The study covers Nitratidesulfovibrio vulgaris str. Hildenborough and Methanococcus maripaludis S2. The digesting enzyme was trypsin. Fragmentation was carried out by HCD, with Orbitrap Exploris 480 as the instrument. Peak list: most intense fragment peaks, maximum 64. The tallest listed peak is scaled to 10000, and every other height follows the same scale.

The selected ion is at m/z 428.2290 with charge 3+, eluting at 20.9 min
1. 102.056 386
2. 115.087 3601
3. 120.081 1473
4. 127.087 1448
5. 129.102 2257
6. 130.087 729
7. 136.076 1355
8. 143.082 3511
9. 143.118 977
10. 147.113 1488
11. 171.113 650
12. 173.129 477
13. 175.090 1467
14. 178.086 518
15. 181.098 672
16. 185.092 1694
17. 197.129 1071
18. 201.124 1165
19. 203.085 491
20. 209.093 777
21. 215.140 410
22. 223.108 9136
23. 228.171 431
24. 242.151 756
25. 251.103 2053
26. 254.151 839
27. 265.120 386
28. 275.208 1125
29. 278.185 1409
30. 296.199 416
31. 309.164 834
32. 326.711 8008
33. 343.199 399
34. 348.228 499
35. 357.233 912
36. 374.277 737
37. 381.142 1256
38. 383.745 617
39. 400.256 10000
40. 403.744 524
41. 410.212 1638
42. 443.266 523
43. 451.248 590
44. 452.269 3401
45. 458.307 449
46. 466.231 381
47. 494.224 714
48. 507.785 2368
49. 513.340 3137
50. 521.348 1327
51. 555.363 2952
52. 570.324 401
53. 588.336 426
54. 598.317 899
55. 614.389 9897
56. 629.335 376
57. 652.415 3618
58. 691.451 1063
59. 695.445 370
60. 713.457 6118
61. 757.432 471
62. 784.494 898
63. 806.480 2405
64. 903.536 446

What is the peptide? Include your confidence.
SYEPN[Deamidated]GLFVKK
ID confidence: high, 99%

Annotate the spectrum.
102.056 (imm E); 120.081 (imm F); 129.102 (y1-H2O); 130.087 (y1-NH3); 136.076 (imm Y); 147.113 (y1); 223.108 (a2); 251.103 (b2); 275.208 (y2); 374.277 (y3); 403.744 (y7^2); 452.269 (y8^2); 507.785 (y9-H2O^2); 521.348 (y4); 598.317 (y10^2); 629.335 (PN[Deamidated]GLFV internal); 691.451 (y6); 806.480 (y7); 903.536 (y8)

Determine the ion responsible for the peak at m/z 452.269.
m/z 452.269 is due to y8^2, that is, the last 8 residues (PNGLFVKK), charge 2+.

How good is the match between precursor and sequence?
Theoretical m/z = 428.2274, thus error = +3.6 ppm.